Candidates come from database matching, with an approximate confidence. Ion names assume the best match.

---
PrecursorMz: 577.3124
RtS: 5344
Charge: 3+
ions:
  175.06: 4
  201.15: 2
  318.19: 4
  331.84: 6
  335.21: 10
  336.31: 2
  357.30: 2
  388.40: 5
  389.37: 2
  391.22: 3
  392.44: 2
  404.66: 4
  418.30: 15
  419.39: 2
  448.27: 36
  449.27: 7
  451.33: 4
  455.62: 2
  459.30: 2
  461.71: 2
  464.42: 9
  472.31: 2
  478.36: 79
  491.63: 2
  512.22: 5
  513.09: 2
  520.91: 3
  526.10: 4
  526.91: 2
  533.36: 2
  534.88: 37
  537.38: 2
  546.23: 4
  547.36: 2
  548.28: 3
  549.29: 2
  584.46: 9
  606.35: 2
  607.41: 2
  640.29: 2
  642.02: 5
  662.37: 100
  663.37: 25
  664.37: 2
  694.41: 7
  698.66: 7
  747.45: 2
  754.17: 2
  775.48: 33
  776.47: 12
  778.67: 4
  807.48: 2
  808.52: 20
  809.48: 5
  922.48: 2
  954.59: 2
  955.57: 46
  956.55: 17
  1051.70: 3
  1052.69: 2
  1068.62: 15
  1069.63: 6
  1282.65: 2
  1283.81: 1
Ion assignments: y1 (175.06), y2-NH3 (318.19), y5++ (331.84), y2 (335.21), y6++ (388.40), b1 (418.30), b1 isotope (419.39), y3 (448.27), y3 isotope (449.27), y7++ (461.71), b5++ (478.36), b6++ (534.88), y4-NH3 (546.23), b7++ (584.46), b8++ (642.02), y5 (662.37), y5 isotope (663.37), b3 (694.41), b9++ (698.66), y6 (775.48), y6 isotope (776.47), b10++ (778.67), b4 (808.52), b4 isotope (809.48), y7 (922.48), b5 (955.57), b5 isotope (956.55), b6-NH3 (1051.70), b6-NH3 isotope (1052.69), b6 (1068.62), b6 isotope (1069.63)
Assignment: [iTRAQ8plex]-LFENFLVDIC[Carbamidomethyl]R
Conf.: confident
Not ruled out: none
PTMs: an iTRAQ 8-plex tag on the N-terminus and carbamidomethylation on C10
Chemical formula: C72[13C]7H124N19[15N]O21S
Explained intensity: 87%
Protein match: Inositol 1,4,5-trisphosphate-gated calcium channel ITPR1 (Itpr1, P29994)
Observed mass: 1728.915 Da
Stretches of unproven order: F2-E3

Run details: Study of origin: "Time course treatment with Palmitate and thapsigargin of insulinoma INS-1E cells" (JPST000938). The sample was sourced from Rattus rattus. Proteins were cut into peptides with trypsin. Instrument: LTQ Orbitrap Velos; fragmentation: CID. The fragment scans are low resolution (about ±0.5 m/z).